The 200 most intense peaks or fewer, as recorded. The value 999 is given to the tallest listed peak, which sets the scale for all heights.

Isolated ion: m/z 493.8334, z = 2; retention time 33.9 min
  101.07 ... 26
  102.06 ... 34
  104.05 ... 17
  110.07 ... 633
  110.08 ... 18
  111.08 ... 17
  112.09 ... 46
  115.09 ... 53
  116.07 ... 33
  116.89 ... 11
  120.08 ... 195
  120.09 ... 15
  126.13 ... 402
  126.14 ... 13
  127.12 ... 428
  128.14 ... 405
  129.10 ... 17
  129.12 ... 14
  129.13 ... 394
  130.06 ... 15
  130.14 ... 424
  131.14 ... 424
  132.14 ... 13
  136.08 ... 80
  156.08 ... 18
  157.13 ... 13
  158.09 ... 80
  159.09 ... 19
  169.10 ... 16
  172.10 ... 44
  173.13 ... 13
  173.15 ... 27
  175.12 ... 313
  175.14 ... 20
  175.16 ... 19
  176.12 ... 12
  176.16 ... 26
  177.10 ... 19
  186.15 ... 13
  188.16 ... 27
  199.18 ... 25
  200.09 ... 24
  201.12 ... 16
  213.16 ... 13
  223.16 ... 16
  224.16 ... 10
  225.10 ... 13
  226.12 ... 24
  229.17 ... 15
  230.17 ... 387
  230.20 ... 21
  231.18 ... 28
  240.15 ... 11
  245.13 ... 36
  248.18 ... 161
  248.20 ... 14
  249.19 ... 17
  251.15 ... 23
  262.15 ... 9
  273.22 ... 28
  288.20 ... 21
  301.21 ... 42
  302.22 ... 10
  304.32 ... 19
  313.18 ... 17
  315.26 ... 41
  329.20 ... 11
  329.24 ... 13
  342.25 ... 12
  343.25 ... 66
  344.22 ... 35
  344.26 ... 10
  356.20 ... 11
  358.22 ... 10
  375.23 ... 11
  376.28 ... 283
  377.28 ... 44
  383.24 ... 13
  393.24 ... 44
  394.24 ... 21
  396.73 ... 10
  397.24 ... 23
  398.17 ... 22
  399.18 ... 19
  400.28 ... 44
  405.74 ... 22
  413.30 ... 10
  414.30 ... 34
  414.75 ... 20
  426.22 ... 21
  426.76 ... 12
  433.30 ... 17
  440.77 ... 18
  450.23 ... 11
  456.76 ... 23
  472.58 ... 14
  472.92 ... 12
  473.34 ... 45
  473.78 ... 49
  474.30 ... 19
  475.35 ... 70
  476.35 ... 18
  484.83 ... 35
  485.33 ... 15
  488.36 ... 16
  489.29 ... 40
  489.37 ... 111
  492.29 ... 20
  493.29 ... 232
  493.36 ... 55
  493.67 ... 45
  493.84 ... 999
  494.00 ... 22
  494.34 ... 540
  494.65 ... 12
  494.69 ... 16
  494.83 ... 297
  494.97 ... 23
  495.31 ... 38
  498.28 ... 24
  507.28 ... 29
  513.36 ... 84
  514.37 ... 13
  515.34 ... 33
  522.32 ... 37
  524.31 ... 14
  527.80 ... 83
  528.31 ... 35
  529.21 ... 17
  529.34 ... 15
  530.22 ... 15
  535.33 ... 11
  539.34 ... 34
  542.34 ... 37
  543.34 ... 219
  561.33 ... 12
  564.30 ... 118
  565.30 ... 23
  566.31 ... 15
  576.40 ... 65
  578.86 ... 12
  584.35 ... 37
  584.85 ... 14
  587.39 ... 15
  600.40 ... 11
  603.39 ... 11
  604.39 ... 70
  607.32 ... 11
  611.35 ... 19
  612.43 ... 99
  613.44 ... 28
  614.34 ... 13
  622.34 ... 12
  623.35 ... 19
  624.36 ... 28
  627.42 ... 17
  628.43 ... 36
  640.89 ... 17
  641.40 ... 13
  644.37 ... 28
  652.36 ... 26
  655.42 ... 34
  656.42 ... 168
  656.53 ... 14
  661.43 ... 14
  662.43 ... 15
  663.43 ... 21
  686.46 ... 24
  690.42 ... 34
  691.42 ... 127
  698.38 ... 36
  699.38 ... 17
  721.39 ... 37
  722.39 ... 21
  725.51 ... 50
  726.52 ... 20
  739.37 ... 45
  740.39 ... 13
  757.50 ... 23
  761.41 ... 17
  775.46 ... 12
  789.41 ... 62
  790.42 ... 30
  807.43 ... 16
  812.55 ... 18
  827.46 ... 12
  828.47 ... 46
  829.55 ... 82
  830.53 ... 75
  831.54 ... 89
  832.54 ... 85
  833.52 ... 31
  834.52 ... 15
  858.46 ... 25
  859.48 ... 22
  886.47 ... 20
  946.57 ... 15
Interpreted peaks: y1 +R at 175.12, y2 +S at 262.15, y3 +L at 375.23, y4 +V at 474.30, y5 +I at 587.39, y6 +V at 686.46, b1 +[+229.1629]-A at 301.21, b2 +V at 400.28, b3 +I at 513.36, b4 +V at 612.43, b5 +L at 725.51, b6 +S at 812.55, y1-NH3 at 158.09, y2-NH3 at 245.13, a1 at 273.22, precursor-H2O(2+) at 484.83, precursor(2+) at 493.84, imm(R-NH3) at 112.09, imm(R) at 129.12, whole tag at 230.17, reporter at 126.13, reporter at 127.12, reporter at 128.14, reporter at 129.13, reporter at 130.14, reporter at 131.14, reporter 13C at 132.14, y1 13C at 176.12, whole tag 13C at 231.18, b1 13C at 302.22, precursor-H2O(2+) 13C at 485.33, precursor(2+) 13C at 494.34, b4 13C at 613.44, b5 13C at 726.52
Putative peptide: [+229.1629]-AVIVLSR
P(correct): 90%
Also possible: none in contention
Formula: C42[13C]4H84N11[15N]O11; Calculated monoisotopic mass: 985.6487 Da; Error: +3.6 ppm; Intensity explained: 46%; Bond coverage: 6 of 6; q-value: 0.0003; From protein: Glycerophosphocholine phosphodiesterase GPCPD1 (Gpcpd1, Q80VJ4); Species: Rattus norvegicus; Observed mass: 985.652 Da; Residues whose order the peaks leave open: none

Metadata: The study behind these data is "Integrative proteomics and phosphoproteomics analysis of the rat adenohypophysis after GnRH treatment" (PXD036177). Sample from Rattus norvegicus. The sample: material: adenohypophysis; multiplexed conditions: negative control and GnRH (gonadorelin) treated. Digestion: trypsin. Instrument = Q Exactive HF; fragmentation = HCD.